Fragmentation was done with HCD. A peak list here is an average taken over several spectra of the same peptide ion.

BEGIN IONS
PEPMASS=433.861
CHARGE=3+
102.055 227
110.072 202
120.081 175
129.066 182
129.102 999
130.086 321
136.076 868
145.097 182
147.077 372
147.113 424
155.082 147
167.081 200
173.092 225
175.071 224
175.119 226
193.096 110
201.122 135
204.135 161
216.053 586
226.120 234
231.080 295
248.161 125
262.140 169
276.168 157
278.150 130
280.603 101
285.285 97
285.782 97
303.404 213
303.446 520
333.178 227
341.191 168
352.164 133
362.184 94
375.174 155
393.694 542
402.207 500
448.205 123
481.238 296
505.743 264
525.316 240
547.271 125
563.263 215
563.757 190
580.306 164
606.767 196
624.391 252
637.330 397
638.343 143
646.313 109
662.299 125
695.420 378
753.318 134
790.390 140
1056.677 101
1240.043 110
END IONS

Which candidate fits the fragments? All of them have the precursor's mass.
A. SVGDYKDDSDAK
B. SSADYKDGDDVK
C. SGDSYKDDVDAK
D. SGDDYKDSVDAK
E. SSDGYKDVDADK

The peptide is SSDGYKDVDADK (E).

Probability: 0.99
Fragment ions: 147.11 [y1 +K] | 262.14 [y2 +D] | 333.18 [y3 +A] | 448.21 [y4 +D] | 547.27 [y5 +V] | 662.30 [y6 +D] | 790.39 [y7 +K] | 505.74 [y9^2+ +GY] | 563.26 [y10^2+ +D] | 606.77 [y11^2+ +S] | 175.07 [b2 +SS] | 753.32 [b7] | 129.10 [y1-H2O] | 130.09 [y1-NH3] | 147.08 [a2] | 136.08 [immonium Y] | 563.76 [y10^2+ iso1]